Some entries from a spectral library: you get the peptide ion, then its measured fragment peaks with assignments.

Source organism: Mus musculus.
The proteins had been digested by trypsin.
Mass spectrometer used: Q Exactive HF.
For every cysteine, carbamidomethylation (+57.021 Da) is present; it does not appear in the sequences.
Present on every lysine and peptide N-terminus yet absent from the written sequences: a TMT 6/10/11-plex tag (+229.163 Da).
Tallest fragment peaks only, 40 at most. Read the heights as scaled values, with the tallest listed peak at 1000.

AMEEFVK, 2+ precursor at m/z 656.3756
[120.0813,48] "immonium F", [173.1498,40], [176.1597,69],
[183.1495,47], [185.0926,88], [186.1532,81],
[188.1600,115], [196.0610,41], [213.0872,84],
[230.1705,1000] "intact tag", [248.1812,95], [259.0931,37] "int EE",
[273.2128,191] "a1", [301.2077,358] "b1", [376.2762,429] "y1",
[383.2041,36], [390.1334,63] "int MEE", [404.2527,60] "a2",
[409.2097,45], [432.2481,188] "b2", [475.3447,190] "y2",
[533.2971,106] "a3", [561.2916,278] "b3", [622.4135,165] "y3",
[623.2891,35], [662.3395,145] "a4", [690.3343,471] "b4",
[720.8984,38], [751.4581,74] "y4", [809.4077,133] "a5",
[837.4033,297] "b5", [880.4997,62] "y5", [908.4769,37] "a6",
[936.4709,122] "b6", [1011.5369,68] "y6", [1058.5916,36],
[1082.5803,64], [1153.6173,127], [1154.6166,206],
[1157.6227,124]
Estimated confidence: confident

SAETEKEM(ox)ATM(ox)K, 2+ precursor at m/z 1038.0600
[110.0717,38], [173.1499,64], [175.1193,52],
[176.1598,46], [188.1600,54], [214.7912,42],
[230.1704,648] "intact tag", [273.2134,76], [289.2071,42] "a1",
[301.2442,83], [317.2029,80] "b1", [376.2762,146] "y1",
[388.2398,70] "b2", [431.2816,49], [433.2974,113],
[459.3135,130] "y2-CH4SO", [517.2828,112] "b3", [560.3632,71] "y3-CH4SO",
[618.3319,25] "b4", [631.3970,59] "y4-CH4SO", [714.4360,84],
[715.9178,41], [745.4797,90], [747.3740,71] "b5",
[931.0414,77], [952.0405,54], [965.0482,95],
[974.0551,1000], [998.5386,66], [1006.0556,157] "precursor-CH4SO^2",
[1076.6398,40] "a6", [1104.6318,82] "b6", [1205.6816,72] "a7",
[1233.6757,122] "b7", [1332.8816,49], [1387.7368,49],
[1717.9316,43], [1788.9683,62], [1789.9744,158],
[1856.9800,45]
Estimated confidence: confident

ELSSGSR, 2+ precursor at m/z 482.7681
[112.0875,357] "immonium R-NH3", [115.0870,210], [116.0709,285],
[145.0608,105] "int SG", [158.0927,763] "y1-NH3", [175.1192,969] "y1",
[188.1596,109], [230.1704,1000] "intact tag", [245.1247,243] "y2-NH3",
[302.1461,232] "y3-NH3", [316.2182,210], [331.2182,392] "a1",
[344.2134,192], [359.2131,853] "b1", [389.1779,169] "y4-NH3",
[406.2046,169] "y4", [444.3022,159] "a2", [450.2897,320],
[472.2966,426] "b2", [473.3323,145], [473.7624,118] "precursor-H2O^2",
[476.2094,142] "y5-NH3", [493.2372,271] "y5", [541.3198,193] "b3-H2O",
[559.3298,413] "b3", [588.3101,126] "y6-H2O", [606.3222,583] "y6",
[618.3668,126] "a4", [628.3517,224] "b4-H2O", [646.3620,342] "b4",
[685.3729,131] "b5-H2O", [703.3839,374] "b5", [735.3635,206],
[762.4244,148], [789.3751,168], [792.3925,192],
[806.4011,379], [807.4007,733], [809.4107,600],
[810.4095,653]
Estimated confidence: confident

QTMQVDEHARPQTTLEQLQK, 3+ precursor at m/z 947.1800
[110.0718,170] "immonium H", [173.1497,91], [176.1599,82],
[188.1597,92], [226.1190,96] "int PQ", [230.1704,1000] "intact tag",
[247.1969,54], [330.2338,178] "a1", [358.2289,329] "b1",
[376.2761,355] "y1", [459.2766,154] "b2", [504.3346,208] "y2",
[533.7818,58], [590.3176,138] "b3", [617.4195,109] "y3",
[690.3796,54] "a4", [704.8471,74] "b10-NH3^2", [718.3768,229] "b4",
[740.4136,64], [745.4793,127] "y4", [797.4428,58],
[817.4528,88], [874.5216,81] "y5", [890.0077,96] "y13^2",
[932.4717,371] "b6", [941.5043,61] "precursor-NH3^3", [945.5236,133] "y14-H2O^2",
[954.5303,226] "y14^2", [1048.0227,64] "b16^2", [1061.5070,148] "b7",
[1088.6483,58] "y7", [1112.0552,60] "b17^2", [1198.5714,68] "b8",
[1233.1342,59] "y19-NH3^2", [1241.6411,73] "y19^2", [1269.6018,54] "b9",
[1333.1948,76], [1341.2037,56], [1341.7039,147],
[1414.8135,133] "y10"
Estimated confidence: confident

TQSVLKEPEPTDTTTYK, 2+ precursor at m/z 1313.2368
[173.1498,57], [175.1565,40], [176.1599,59],
[186.1531,56], [188.1597,75], [230.1704,1000] "intact tag",
[303.2232,51] "a1", [313.2437,67], [314.1349,35] "int PTD",
[331.2180,132] "b1", [376.2760,365] "y1", [431.2823,39] "a2",
[459.2771,155] "b2", [487.3078,49] "int KE", [518.3144,90] "a3",
[528.2985,56] "b3-H2O", [539.3400,232] "y2", [546.3093,363] "b3",
[600.3940,42] "int LKE", [617.3828,159] "a4", [622.8846,41],
[627.3679,68] "b4-H2O", [640.3876,163] "y3", [645.3778,321] "b4",
[730.4685,35] "a5", [735.9326,42] "b9^2", [741.4352,93] "y4",
[758.4613,222] "b5", [775.4893,49], [842.4834,246] "y5",
[892.4980,36] "b12^2", [892.9994,53] "b12^2 isotope", [957.5068,41] "y6",
[1087.7371,86], [1115.7203,252] "b6", [1155.6113,191] "y8",
[1216.7690,73] "a7", [1244.7638,233] "b7", [1381.7064,160] "y10",
[1470.8579,51] "b9"
Estimated confidence: confident